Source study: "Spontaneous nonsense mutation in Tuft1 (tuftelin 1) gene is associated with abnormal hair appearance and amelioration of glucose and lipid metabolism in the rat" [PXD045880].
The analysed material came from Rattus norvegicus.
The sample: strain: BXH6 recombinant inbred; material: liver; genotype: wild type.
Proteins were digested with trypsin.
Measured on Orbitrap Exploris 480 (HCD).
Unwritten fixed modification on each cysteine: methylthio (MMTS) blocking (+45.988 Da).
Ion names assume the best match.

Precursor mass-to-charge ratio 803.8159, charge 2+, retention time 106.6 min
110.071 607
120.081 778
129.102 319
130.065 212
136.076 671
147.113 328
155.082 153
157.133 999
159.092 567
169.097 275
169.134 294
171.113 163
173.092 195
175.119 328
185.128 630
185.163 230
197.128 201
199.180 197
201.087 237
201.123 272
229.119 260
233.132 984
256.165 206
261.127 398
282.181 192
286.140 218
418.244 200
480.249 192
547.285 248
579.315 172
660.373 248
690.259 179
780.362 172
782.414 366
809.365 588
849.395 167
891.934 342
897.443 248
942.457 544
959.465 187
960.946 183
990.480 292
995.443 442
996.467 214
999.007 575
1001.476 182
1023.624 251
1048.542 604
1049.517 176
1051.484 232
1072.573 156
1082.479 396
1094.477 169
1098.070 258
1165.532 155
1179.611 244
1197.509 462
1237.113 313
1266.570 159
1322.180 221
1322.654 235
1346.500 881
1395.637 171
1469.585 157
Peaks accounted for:
* 175.12 = y1 +R
* 418.24 = y4 +AAT
* 547.29 = y5 +E
* 660.37 = y6 +I
* 809.37 = y7 +C
* 995.44 = y8 +W
* 1082.48 = y9 +S
* 1197.51 = y10 +D
* 1346.50 = y11 +C
* 261.13 = b2 +M[+15.9949]L
* 197.13 = b2-CH4SO
* 233.13 = a2
* 159.09 = immonium W
Top hit: M[+15.9949]LCDSWCIEAATR, probability 0.99
Formula: C64H103N17O21S5; Calculated monoisotopic mass: 1605.6118 Da; Intensity explained: 28%; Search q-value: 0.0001; Protein match: Very long-chain specific acyl-CoA dehydrogenase, mitochondrial (Acadvl, P45953); Residues: 601-613; Species: Rattus norvegicus; Neutral mass: 1605.617 Da; Order not shown by the fragments: M1-L2, A10-T12